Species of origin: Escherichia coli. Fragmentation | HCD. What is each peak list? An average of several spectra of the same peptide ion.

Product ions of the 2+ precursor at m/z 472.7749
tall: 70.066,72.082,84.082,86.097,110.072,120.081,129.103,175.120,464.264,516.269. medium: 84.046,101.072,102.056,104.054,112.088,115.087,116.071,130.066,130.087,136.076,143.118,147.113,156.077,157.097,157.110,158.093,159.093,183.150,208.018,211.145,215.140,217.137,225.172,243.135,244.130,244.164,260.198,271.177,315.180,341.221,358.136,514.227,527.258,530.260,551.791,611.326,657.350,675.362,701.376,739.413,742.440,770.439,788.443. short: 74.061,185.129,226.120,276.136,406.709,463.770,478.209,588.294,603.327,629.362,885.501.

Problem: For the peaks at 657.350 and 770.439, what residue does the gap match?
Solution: Gap of 113.089 observed, consistent with residue mass 113.084 for leucine or isoleucine (L/I).

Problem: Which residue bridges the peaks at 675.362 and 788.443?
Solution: Measured gap 113.081 versus residue mass 113.084: a match to leucine or isoleucine (L/I).

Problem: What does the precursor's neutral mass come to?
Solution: 943.535 Da; that is (m/z − 1.00728) times 2.

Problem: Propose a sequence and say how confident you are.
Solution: RLNSWLR
Chance of being right: 99%
Other candidates: -

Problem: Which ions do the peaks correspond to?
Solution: 86.097 imm L/I, 112.088 imm R-NH3, 157.110 y1-H2O, 158.093 y1-NH3, 159.093 imm W, 175.120 y1, 271.177 y2-NH3, 463.770 parent-H2O 2+, 464.264 parent-NH3 2+, 629.362 a5, 657.350 b5, 675.362 y5, 742.440 a6, 770.439 b6, 788.443 y6

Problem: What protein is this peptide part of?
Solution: Cell division protein FtsA (ftsA, P0ABH0), residues 411 to 417.

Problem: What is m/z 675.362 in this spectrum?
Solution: It is y5 at m/z 675.362: the last 5 residues (NSWLR), charge 1+.